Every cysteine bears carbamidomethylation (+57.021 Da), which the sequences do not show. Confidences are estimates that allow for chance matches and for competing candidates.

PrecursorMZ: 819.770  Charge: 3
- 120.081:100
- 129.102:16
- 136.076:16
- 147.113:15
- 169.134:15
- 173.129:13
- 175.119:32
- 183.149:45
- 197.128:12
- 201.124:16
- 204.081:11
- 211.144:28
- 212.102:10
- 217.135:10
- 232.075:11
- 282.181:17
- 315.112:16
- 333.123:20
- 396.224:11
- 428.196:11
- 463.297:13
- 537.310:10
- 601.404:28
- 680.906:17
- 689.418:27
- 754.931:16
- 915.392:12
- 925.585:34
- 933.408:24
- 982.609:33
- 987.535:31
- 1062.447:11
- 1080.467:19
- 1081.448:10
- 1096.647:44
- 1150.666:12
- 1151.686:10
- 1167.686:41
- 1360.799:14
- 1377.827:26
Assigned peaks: y1 +R at 175.119, y5 at 601.404, y8 +PNL at 925.585, y8^2+ at 463.297, y9 +G at 982.609, y10 +N at 1096.647, y11 +A at 1167.686, y13 +PI at 1377.827, y13^2+ at 689.418, b2 +CA at 232.075, b3 +T at 333.123, b10 at 933.408, b11 +F at 1080.467, y11-17 at 1150.666, y13-17 at 1360.799, y13-17^2+ at 680.906, b3-18 at 315.112, b4-18 at 428.196, b10-18 at 915.392, a2 at 204.081, int. LS-28 at 173.129, int. PI-28 at 183.149, int. LS at 201.124, int. PI at 211.144, int. PN at 212.102, int. PIA at 282.181, int. PIAN at 396.224, immonium F at 120.081
Best candidate: CATLSQSGGAFPIANGPNLTLLVR
ID confidence: 0.90
Lower-ranked matches: -
Elemental formula: C107H177N31O33S | Cleavages seen: 10 of 23 | Neutral mass: 2456.288 Da

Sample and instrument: The sample was sourced from Homo sapiens. Digestion protease: trypsin. Fragmentation was carried out by HCD.